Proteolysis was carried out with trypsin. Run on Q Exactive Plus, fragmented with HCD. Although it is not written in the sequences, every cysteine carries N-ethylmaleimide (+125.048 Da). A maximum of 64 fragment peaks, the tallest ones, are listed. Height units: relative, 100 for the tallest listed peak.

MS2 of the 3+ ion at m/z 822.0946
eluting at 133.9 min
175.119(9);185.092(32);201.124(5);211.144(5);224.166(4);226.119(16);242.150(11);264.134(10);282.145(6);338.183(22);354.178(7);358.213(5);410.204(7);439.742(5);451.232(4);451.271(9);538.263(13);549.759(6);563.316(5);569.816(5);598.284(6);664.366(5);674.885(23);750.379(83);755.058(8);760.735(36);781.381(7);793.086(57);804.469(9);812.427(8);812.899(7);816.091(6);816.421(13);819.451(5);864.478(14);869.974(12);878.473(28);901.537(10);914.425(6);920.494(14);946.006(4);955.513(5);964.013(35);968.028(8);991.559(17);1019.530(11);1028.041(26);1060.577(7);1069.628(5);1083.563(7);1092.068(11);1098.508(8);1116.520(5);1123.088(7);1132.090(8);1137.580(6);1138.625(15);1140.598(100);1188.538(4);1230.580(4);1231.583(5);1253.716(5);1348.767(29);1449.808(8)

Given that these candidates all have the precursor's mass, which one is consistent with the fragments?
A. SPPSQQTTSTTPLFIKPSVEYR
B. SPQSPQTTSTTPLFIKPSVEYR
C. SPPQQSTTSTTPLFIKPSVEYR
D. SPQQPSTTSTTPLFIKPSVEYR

C = SPPQQSTTSTTPLFIKPSVEYR.

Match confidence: very high, 99%
Ions assigned: 1140.598 y20^2, 750.379 y6, 793.086 y21^3, 760.735 y20^3, 964.013 y17^2, 185.092 b2, 1348.767 y11, 878.473 y7, 1028.041 y18^2, 674.885 y11^2, 338.183 y2, 991.559 y8, 226.119 internal PQ, 1138.625 y9, 920.494 y16^2, 816.421 precursor-NH3^3, 538.263 b5, 869.974 y15^2, 1019.530 y18-NH3^2, 1092.068 y19^2, 264.134 b3-H2O, 175.119 y1, 1132.090 y20-NH3^2, 1098.508 b11-H2O, 1449.808 y12, 354.178 internal PQQ, 410.204 b4, 1083.563 y19-NH3^2, 282.145 b3, 914.425 b9, 816.091 precursor-H2O^3, 439.742 y7^2, 819.451 y14^2, 358.213 internal PLF, 1116.520 b11, 211.144 internal PL, 569.816 y9^2, 451.232 internal PPQQ
Probable co-eluting peptide: ALLHTQEPVAPPSRPSPVGPPSPAPTSSVIVAK, charge 4, m/z 821.96; its peaks: 901.537 y9, 1060.577 b10, 1069.628 y11, 1253.716 y13